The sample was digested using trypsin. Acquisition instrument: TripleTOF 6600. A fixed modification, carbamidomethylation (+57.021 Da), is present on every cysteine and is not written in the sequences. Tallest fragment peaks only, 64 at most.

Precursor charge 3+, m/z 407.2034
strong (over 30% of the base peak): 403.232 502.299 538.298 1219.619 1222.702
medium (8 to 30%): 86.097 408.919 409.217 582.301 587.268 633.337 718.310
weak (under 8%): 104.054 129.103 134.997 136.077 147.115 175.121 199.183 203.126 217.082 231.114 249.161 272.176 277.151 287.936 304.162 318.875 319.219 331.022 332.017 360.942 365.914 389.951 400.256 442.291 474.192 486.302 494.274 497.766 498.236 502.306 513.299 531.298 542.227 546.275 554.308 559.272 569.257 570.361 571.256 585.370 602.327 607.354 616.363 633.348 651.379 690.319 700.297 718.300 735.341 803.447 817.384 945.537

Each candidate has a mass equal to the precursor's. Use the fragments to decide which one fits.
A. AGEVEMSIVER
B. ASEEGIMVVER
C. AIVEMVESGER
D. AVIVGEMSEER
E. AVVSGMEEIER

B, peptide ASEEGIMVVER. Ion matches (b and y): 5 for A, 10 for B, 2 for C, 2 for D and 2 for E.

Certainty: 99%
Peak annotations: [(502.299, "y(4)"), (403.232, "y(3)"), (633.337, "y(5)"), (587.268, "b(6)"), (86.097, "immonium L/I"), (718.310, "b(7)"), (104.054, "immonium M"), (474.192, "b(5)"), (569.257, "b(6)-H2O"), (304.162, "y(2)"), (175.121, "y(1)"), (559.272, "a(6)"), (817.384, "b(8)"), (700.297, "b(7)-H2O"), (690.319, "a(7)"), (803.447, "y(7)")]